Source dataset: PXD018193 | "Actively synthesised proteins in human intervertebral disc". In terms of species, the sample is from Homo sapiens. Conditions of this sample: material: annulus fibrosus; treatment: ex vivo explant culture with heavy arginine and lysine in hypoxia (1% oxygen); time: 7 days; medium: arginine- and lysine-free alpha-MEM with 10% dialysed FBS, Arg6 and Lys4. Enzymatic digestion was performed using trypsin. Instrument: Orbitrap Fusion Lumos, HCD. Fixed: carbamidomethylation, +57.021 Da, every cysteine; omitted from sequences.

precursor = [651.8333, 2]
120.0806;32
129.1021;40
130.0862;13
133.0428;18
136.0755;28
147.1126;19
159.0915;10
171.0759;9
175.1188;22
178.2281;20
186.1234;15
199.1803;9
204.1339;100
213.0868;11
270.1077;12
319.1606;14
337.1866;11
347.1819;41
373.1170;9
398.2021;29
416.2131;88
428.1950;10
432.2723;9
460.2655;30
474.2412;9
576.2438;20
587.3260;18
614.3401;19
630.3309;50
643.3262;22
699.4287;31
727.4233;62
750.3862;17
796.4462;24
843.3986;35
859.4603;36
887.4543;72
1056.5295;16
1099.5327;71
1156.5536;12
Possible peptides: {"[+43.0058]-FRIPGLCPDGK": "highly likely"}
Modified residues: carbamylation on the N-terminus
Chemical formula: C57H91N17O16S
Calculated monoisotopic mass: 1301.6550 Da
Mass error: -2.3 ppm
Cleavages seen: 8 of 10
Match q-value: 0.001
Source protein: Cartilage intermediate layer protein 1 (CILP, O75339)
Species: Homo sapiens
Precursor neutral mass: 1301.652 Da
Assigned peaks: 147.1126: y_1 | 204.1339: y_2 | 319.1606: y_3 | 416.2131: y_4 | 576.2438: y_5 | 843.3986: y_8 | 347.1819: b_2 | 460.2655: b_3 | 614.3401: b_5 | 727.4233: b_6 | 887.4543: b_7 | 1099.5327: b_9 | 1156.5536: b_10 | 129.1021: y_1-H2O | 130.0862: y_1-NH3 | 186.1234: y_2-H2O | 398.2021: y_4-H2O | 432.2723: a_3 | 699.4287: a_6 | 859.4603: a_7 | 643.3262: precursor-NH3^2 | 213.0868: int PD | 270.1077: int PDG | 373.1170: int CPD | 428.1950: int PGLC | 120.0806: immonium F | 133.0428: immonium C(cam)